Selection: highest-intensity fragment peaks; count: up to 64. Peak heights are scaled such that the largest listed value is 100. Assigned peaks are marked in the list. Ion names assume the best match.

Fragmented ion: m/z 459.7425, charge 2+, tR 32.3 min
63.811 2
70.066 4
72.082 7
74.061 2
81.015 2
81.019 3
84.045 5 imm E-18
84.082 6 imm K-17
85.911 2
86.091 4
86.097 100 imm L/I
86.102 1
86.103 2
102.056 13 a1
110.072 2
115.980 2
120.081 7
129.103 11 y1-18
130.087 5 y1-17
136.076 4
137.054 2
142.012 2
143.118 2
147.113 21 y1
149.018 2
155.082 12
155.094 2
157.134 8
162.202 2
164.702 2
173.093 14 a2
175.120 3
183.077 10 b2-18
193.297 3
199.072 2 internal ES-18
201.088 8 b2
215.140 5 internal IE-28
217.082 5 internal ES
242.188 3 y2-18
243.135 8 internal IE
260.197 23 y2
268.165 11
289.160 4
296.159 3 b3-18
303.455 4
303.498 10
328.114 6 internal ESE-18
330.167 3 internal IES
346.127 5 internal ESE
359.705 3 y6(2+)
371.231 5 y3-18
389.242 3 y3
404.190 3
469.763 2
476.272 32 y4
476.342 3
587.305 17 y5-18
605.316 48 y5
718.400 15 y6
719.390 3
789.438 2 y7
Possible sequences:
1. EAIESELK, secure
Theoretical neutral mass: 917.4706 Da; Mass error: -0.1 ppm; Backbone bonds with an ion: 7 of 7; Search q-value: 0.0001; Species: Drosophila melanogaster; Neutral mass: 917.470 Da; Residues whose order the peaks leave open: none

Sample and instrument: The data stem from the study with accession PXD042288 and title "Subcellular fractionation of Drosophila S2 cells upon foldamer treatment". Species of origin: Drosophila melanogaster. The proteins had been digested by trypsin. Instrument = Q Exactive HF; fragmentation = HCD.